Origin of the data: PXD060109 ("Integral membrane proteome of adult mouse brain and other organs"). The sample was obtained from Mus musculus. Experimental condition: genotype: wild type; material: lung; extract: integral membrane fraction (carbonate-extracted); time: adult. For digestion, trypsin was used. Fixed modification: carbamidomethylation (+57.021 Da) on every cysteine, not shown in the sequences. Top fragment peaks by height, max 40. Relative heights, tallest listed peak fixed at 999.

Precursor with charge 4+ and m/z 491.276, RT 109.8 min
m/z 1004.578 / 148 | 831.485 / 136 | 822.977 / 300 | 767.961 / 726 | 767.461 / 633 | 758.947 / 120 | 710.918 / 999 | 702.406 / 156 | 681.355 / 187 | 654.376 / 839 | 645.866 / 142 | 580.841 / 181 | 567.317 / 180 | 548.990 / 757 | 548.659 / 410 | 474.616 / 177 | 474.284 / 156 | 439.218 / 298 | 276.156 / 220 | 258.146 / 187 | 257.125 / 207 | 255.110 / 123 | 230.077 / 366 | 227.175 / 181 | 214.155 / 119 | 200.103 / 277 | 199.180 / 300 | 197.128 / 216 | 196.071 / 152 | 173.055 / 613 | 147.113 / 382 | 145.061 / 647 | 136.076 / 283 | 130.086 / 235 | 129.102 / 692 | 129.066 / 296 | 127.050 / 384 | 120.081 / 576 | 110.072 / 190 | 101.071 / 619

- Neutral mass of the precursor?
  It is 1961.075 Da, since (m/z − 1.00728) × 4 gives that value.

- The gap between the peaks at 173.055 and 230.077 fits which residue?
  The gap is 57.022, which matches glycine (G), residue mass 57.021.

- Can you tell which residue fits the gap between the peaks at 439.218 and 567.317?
  The gap amounts to 128.099; the matching residue is lysine (K) at residue mass 128.095.

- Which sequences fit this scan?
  {"DGGAQLLFRPLLNKYEK": "very high, 99%"}

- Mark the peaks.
  - immonium Q, 101.071
- immonium F, 120.081
- GA internal, 129.066
- y1-18, 129.102
- y1-17, 130.086
- immonium Y, 136.076
- a2, 145.061
- y1, 147.113
- b2, 173.055
- LL-28 internal, 199.180
- AQ internal, 200.103
- LL internal, 227.175
- b3, 230.077
- GAQ internal, 257.125
- y2-18, 258.146
- y2, 276.156
- y3, 439.218
- y11^3+, 474.284
- y11^3+ isotope, 474.616
- y4, 567.317
- y9^2+, 580.841
- y10-17^2+, 645.866
- y10^2+, 654.376
- y5, 681.355
- y11-17^2+, 702.406
- y11^2+, 710.918
- y12-17^2+, 758.947
- y12^2+, 767.461
- y12^2+ isotope, 767.961
- y13-17^2+, 822.977
- y13^2+, 831.485
- y8, 1004.578

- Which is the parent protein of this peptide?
  Anoctamin-10 (Ano10, Q8BH79), residues 45 to 61.

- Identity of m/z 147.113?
  Ion y1 is the peak at m/z 147.113: the last residue (K), charge 1+.

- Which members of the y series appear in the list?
  y1, y2, y3, y4, y5, y8, y9, y10, y11, y12 and y13.

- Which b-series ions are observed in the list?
  b2 and b3.